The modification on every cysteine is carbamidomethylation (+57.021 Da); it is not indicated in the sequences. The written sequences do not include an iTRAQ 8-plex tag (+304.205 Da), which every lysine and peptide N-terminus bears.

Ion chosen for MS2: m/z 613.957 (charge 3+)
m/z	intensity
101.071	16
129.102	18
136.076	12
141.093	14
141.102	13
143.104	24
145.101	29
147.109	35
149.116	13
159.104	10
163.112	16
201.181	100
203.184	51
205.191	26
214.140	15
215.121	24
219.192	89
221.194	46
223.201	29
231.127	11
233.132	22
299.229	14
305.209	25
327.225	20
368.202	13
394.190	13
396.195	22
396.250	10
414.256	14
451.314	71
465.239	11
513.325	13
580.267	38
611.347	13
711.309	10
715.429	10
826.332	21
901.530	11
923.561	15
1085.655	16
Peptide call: CDMDQFQCK, very high
PTMs: only the fixed ones | Chemical formula: C62[13C]14H122N20[15N]2O24S3 | Calculated monoisotopic mass: 1838.8575 Da | Explained intensity: 21% | Cleavages seen: 6 of 8
Marked peaks:
mz,ion
451.314,y1
611.347,y2
465.239,b1
580.267,b2
711.309,b3
826.332,b4
101.071,imm Q
305.209,intact tag

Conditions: Sample: Capra hircus. Conditions of this sample: strain: Anhui white goat; material: ovary; itraq mix: prepubertal and pubertal ovaries. Digest: trypsin. Instrument = Q Exactive HF.